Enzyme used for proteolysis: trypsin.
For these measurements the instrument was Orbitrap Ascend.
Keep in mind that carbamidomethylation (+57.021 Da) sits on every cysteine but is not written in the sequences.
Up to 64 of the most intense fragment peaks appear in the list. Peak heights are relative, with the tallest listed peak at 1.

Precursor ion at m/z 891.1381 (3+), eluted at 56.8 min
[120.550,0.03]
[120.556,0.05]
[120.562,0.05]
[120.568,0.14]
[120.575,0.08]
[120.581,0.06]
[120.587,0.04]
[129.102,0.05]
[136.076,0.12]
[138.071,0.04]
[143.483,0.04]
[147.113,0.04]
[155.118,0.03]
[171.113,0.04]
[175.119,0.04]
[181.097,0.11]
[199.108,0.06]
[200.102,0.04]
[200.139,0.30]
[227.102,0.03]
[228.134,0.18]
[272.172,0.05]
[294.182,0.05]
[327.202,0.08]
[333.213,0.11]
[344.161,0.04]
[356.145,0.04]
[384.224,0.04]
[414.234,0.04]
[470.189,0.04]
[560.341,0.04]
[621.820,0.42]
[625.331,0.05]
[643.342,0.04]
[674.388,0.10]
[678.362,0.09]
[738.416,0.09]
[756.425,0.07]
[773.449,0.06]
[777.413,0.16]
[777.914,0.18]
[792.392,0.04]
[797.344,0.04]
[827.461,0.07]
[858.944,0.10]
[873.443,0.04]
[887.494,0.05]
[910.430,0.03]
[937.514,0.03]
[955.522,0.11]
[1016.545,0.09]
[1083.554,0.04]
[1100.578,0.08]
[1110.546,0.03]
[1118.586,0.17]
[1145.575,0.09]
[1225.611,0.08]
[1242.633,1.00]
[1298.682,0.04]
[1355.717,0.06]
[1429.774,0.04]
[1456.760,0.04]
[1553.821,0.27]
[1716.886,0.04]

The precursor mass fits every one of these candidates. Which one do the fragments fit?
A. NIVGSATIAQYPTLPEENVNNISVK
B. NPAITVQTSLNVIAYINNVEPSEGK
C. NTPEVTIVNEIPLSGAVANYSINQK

A. Matched ions (b and y): 26 for A, 1 for B and 1 for C.

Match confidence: 0.99
Peak assignments:
  129.102 y1-H2O
  136.076 Y immonium
  147.113 y1
  171.113 int PT-CO
  181.097 int PT-H2O
  199.108 int PT
  200.102 int AQ
  200.139 a2
  227.102 int PE
  228.134 b2
  327.202 b3
  333.213 y3
  356.145 int PEE
  384.224 b4
  414.234 int TIAQ
  470.189 int PEEN
  560.341 y5
  621.820 y11 2+
  625.331 b7-H2O
  643.342 b7
  674.388 y6
  678.362 y12 2+
  738.416 b8-H2O
  756.425 b8
  773.449 y7
  777.413 y14 2+
  777.914 y14 2+ M+1
  827.461 b9
  858.944 y15 2+
  887.494 y8
  937.514 b10-H2O
  955.522 b10
  1016.545 y9
  1100.578 b11-H2O
  1118.586 b11
  1145.575 y10
  1225.611 y11-NH3
  1242.633 y11
  1298.682 b13-H2O
  1355.717 y12
  1429.774 b14
  1456.760 y13
  1553.821 y14
  1716.886 y15